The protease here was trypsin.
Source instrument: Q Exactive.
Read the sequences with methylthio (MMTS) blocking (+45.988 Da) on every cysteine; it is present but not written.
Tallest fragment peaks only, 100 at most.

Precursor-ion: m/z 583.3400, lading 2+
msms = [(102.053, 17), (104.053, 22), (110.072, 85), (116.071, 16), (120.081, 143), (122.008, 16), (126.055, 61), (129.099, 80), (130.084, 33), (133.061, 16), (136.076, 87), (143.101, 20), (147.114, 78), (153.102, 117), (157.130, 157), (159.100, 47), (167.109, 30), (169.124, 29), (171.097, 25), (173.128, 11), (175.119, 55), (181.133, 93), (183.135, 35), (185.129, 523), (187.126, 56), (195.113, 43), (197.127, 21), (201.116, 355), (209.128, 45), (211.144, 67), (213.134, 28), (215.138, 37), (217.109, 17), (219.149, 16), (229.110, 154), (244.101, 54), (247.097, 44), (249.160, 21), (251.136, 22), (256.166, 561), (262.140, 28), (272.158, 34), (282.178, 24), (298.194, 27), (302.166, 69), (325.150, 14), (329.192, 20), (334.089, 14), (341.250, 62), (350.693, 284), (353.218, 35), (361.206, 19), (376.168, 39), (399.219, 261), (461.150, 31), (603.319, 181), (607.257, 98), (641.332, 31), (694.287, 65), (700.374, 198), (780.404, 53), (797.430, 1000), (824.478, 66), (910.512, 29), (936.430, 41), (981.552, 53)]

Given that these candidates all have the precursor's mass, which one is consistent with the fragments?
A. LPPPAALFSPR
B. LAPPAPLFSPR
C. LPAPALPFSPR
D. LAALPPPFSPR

Option D, LAALPPPFSPR. In terms of matched b and y ions, the counts are 2 for A, 4 for B, 5 for C and 11 for D.

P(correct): 0.99
Peak identities:
mz,ion
175.119,y_1+
603.319,y_5+
302.166,y_5++
700.374,y_6+
350.693,y_6++
797.430,y_7+
399.219,y_7++
910.512,y_8+
981.552,y_9+
185.129,b_2+
256.166,b_3+
780.404,y_7-NH3+
195.113,PP internal
211.144,LP internal
353.218,AALP internal
120.081,immonium F